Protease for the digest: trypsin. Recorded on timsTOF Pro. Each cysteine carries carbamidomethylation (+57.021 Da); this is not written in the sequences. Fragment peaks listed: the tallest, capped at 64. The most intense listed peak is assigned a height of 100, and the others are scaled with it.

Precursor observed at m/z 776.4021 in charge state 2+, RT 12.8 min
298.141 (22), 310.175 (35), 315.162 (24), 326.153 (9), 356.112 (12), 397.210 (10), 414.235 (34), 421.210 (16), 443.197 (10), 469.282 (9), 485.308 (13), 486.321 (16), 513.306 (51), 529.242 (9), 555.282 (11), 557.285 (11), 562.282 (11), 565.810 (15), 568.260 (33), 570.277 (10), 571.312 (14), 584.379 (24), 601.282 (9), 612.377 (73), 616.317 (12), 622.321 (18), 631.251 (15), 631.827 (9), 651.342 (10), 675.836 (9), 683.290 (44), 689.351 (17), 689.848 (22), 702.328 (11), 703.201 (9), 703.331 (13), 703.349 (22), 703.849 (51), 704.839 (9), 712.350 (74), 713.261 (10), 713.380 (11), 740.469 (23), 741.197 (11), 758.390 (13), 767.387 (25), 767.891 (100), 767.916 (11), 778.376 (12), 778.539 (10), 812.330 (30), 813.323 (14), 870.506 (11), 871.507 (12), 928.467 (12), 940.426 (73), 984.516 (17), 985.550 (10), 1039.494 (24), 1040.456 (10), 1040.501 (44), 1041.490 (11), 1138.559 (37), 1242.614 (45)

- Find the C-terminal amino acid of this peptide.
  K = lysine.

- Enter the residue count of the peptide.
  A total of 13 residues.

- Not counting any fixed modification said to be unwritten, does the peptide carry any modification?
  No, none to report.

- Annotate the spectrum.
  310.175 is y2+; 568.260 is y4+; 683.290 is y5+; 812.330 is y6+; 940.426 is y7+; 1039.494 is y8+; 1138.559 is y9+; 712.350 is y12++; 315.162 is b3+; 414.235 is b4+; 513.306 is b5+; 612.377 is b6+; 740.469 is b7+; 557.285 is b10++; 1242.614 is b11+; 703.349 is b12++; 421.210 is y3-H2O+; 703.849 is y12-NH3++; 298.141 is b3-NH3+; 397.210 is b4-NH3+; 485.308 is a5+; 584.379 is a6+; 767.387 is precursor-H2O++; 767.891 is precursor-NH3++

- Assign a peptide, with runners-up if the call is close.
  1) KGEVVVKEDEEYK - very strong

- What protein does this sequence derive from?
  acetyl-CoA C-acetyltransferase (EDS130_LOCUS16651, A0A814JCP3, Adineta ricciae), residues 246 to 258.

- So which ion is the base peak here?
  It is precursor-NH3++ at m/z 767.891: the whole peptide after loss of ammonia.